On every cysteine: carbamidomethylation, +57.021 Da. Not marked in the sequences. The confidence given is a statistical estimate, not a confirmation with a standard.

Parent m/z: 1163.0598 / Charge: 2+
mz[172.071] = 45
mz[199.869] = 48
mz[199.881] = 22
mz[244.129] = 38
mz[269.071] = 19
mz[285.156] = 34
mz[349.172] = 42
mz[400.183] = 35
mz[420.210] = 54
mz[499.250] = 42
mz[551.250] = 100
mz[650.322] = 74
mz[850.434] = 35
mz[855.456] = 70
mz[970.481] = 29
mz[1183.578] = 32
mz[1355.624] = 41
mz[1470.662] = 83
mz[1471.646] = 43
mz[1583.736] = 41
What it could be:
1. GNLDVDKLN[+0.9840]GDWFSIVMASDK (confident)
Mods: deamidation on N9 | Monoisotopic mass: 2324.0995 Da | Precursor error: +2.4 ppm | Matched intensity: 86% | Backbone bonds with an ion: 13 of 20 | Neutral mass: 2324.105 Da | Stretches of unproven order: G1-N2, D6-K7, G10-D11, W12-F13, S14-I15, S19-K21
Identified fragments: 551.25 (y5) | 1470.66 (y13) | 650.32 (y6) | 855.46 (b8) | 420.21 (y4) | 172.07 (b2) | 499.25 (b5) | 349.17 (y3) | 1355.62 (y12) | 1583.74 (y14) | 244.13 (y2-H2O) | 400.18 (b4) | 850.43 (y8) | 285.16 (b3) | 1183.58 (y10) | 970.48 (b9)

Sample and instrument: Organism(s): Rattus norvegicus. Sample details: method: nanoLC-MS/MS, data-dependent acquisition, label-free. The protein sample was treated with trypsin for digestion.